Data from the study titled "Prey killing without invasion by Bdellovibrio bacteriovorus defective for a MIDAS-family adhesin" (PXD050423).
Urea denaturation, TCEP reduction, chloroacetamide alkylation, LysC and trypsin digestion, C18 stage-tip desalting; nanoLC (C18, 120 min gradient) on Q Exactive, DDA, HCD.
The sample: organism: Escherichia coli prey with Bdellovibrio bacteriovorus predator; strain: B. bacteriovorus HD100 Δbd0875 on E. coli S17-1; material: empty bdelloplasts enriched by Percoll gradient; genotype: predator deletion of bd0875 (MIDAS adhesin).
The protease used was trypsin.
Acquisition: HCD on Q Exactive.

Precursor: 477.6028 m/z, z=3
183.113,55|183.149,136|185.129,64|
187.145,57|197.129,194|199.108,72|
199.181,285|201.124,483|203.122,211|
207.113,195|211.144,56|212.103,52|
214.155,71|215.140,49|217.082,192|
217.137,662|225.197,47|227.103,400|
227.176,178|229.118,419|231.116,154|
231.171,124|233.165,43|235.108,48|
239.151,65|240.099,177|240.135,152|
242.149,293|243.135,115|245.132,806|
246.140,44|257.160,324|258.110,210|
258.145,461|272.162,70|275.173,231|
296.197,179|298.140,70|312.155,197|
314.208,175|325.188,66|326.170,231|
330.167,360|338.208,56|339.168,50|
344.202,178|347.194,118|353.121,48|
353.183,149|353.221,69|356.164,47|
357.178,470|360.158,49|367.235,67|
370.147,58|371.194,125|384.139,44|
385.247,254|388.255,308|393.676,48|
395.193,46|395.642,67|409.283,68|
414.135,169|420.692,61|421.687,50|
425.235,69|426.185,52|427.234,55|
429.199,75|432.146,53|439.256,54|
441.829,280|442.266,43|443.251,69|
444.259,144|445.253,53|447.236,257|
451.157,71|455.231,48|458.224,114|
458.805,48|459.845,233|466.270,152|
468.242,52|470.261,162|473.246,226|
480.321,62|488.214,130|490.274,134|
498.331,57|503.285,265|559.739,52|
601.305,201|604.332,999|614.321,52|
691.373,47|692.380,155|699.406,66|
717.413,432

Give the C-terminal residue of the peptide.
Lysine (K)

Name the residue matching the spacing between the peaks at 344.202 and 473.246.
Difference 129.044, in line with glutamate (E) (residue mass 129.043).

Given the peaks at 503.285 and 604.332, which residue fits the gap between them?
It works out to 101.047, which fits threonine (T) (residue mass 101.048).

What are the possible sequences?
LMVEQILTDLQK
P(correct): 0.99

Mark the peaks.
275.173 = y2 | 388.255 = y3 | 503.285 = y4 | 604.332 = y5 | 717.413 = y6 | 245.132 = b2 | 344.202 = b3 | 473.246 = b4 | 601.305 = b5 | 257.160 = y2-H2O | 258.145 = y2-NH3 | 699.406 = y6-H2O | 455.231 = b4-H2O | 217.137 = a2 | 445.253 = a4 | 312.155 = int(LTD-H2O) | 330.167 = int(LTD) | 339.168 = int(VEQ-H2O) | 353.183 = int(EQI-H2O) | 357.178 = int(VEQ) | 360.158 = int(MVE) | 371.194 = int(EQI) | 443.251 = int(ILTD) | 458.224 = int(TDLQ) | 470.261 = int(VEQI)

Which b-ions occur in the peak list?
b2, b3, b4 and b5.

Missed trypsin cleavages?
There are none.

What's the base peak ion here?
The identity of the m/z 604.332 peak is y5: the last 5 residues (TDLQK), charge 1+.

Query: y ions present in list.
y2, y3, y4, y5 and y6.